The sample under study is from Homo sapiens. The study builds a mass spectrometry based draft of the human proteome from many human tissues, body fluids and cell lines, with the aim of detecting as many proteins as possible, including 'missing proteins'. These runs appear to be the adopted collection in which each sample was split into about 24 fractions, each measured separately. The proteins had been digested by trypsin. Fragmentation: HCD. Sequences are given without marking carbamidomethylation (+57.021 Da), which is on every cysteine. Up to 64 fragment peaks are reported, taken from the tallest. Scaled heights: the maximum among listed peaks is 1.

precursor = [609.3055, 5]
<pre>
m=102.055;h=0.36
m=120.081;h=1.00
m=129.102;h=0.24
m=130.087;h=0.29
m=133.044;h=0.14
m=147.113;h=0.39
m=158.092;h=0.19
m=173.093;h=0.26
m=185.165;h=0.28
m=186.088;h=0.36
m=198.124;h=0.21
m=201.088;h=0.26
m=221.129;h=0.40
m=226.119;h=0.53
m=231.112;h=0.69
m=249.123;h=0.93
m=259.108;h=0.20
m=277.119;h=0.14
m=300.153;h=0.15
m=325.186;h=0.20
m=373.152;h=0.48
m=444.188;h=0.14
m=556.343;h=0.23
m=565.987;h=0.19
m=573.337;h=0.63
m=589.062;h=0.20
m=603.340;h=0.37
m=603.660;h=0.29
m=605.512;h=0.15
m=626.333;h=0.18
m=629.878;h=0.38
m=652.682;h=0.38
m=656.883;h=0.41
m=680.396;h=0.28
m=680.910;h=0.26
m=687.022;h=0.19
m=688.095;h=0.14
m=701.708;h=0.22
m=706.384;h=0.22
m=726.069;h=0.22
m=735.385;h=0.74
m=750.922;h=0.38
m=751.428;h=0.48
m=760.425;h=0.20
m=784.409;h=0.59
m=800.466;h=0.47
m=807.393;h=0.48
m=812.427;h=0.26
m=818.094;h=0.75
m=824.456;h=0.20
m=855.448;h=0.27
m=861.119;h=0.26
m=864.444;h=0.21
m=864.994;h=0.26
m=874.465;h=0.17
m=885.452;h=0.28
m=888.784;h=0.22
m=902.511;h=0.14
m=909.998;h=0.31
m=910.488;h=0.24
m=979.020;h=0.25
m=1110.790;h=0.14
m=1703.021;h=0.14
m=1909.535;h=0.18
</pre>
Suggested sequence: EFNAETFTFHADICTLSEKERQIKK
Confidence: almost certain, 99%
Modified residues: only the fixed ones
Chemical formula: C134H208N36O43S
Theoretical neutral mass: 3041.4917 Da
Mass error: -0.2 ppm
Share of listed intensity explained: 51%
Bond coverage: 14 of 24
Protein: Albumin (ALB, P02768)
Taxon: Homo sapiens
Precursor neutral mass: 3041.491 Da
Order taken from the database: E1-F2, N3-A4, D12-I13, S17-K24
Fragment assignments: 120.081: immonium F, 249.123: a2+, 818.094: y20+++, 735.385: y18+++, 573.337: y9++, 784.409: y19+++, 373.152: b3-H2O+, 147.113: y1+, 652.682: y16+++, 629.878: y10++, 102.055: a1+, 186.088: int(NA), 909.998: y15++, 130.087: y1-NH3+, 680.396: y11++, 201.088: int(AE), 861.119: y21+++, 173.093: int(AE-CO), 129.102: y1-H2O+, 701.708: y17+++, 259.108: b2-H2O+, 760.425: y12++, 158.092: int(NA-CO), 874.465: y14++, 300.153: int(ADI), 444.188: b4-H2O+, 133.044: immonium C(cam), 277.119: b2+